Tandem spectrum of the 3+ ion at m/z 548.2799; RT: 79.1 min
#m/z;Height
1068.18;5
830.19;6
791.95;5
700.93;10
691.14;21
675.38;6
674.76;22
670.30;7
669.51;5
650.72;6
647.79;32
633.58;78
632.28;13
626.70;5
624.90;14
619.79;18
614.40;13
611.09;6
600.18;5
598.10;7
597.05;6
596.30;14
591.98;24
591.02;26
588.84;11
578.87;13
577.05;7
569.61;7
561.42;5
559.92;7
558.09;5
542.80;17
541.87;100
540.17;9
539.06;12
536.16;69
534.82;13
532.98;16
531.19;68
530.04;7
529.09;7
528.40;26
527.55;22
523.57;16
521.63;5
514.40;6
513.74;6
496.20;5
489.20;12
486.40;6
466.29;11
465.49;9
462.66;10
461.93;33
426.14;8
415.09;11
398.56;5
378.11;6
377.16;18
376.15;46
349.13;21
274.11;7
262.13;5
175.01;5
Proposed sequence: (tmt)-QGIYC(cam)C(cam)GLLSSR (99%)
Modified residues: a TMT 6/10/11-plex tag on the N-terminus, carbamidomethylation on C5 and carbamidomethylation on C6
Chemical formula: C66[13C]4H116N19[15N]O21S2
Precursor mass error: +0.5 ppm
Share of listed intensity explained: 20%
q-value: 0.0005
Protein match: PiggyBac transposable element-derived protein 5 (Pgbd5, D3YZI9)
Taxon: Mus musculus
Residues the ladder does not order: Q1-G2, Y4-C6
Assigned peaks:
y4	461.93
b9^2	647.79
b8^2	591.02
b3	528.40
b4 or b10^2	691.14
y3	349.13
b7^2	534.82
y6	632.28
b2	415.09
y2	262.13
y1	175.01

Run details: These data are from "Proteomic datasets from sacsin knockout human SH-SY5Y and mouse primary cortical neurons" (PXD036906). Source species: Mus musculus. Digestion of the proteins employed trypsin. The data were collected using CID fragmentation. MS2 resolution: low (0.5 m/z tolerance).